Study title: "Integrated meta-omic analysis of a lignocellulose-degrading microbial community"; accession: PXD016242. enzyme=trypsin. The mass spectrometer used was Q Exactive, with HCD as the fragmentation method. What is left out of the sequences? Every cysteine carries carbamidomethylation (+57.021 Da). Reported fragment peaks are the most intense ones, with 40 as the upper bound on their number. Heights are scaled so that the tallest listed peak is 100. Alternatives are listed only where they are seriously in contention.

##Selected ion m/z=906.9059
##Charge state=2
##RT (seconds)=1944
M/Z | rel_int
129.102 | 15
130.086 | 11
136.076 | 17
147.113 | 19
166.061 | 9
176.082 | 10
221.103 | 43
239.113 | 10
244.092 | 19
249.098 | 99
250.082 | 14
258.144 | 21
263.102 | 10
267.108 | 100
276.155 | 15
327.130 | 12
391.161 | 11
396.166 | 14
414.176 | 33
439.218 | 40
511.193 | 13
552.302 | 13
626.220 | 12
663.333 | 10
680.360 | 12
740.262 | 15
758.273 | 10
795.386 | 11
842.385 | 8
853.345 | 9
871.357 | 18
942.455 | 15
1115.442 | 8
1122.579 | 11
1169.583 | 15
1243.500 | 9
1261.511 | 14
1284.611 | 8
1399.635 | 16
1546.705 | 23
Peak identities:
147.113	y1 +K
276.155	y2 +E
439.218	y3 +Y
552.302	y4 +I
680.360	y5 +Q
795.386	y6 +D
942.455	y7 +F
1169.583	y10 +GGI
1284.611	y11 +D
1399.635	y12 +D
1546.705	y13 +F
842.385	y14²⁺ +H
267.108	b2 +EH
414.176	b3 +F
758.273	b7
871.357	b8 +I
1261.511	b11 +FDQ
129.102	y1-H2O
130.086	y1-NH3
258.144	y2-H2O
663.333	y5-NH3
249.098	b2-H2O
396.166	b3-H2O
511.193	b4-H2O
626.220	b5-H2O
740.262	b7-H2O
853.345	b8-H2O
1115.442	b10-H2O
1243.500	b11-H2O
239.113	a2
244.092	internal-DQ
263.102	internal-FD
391.161	internal-FDQ
136.076	Y immonium
Call: EHFDDGGIFDQIYEK - high, 99%
PTMs: none | Molecular formula: C82H113N19O28 | Calculated mass: 1811.8002 Da | Share of listed intensity explained: 87% | Backbone bonds with an ion: 13 of 14 | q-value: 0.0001 | Protein: Sulfate ABC transporter, periplasmic sulfate-binding protein (Cthe_2531, A3DIF4) | Residues: 341-355 | Neutral mass: 1811.797 Da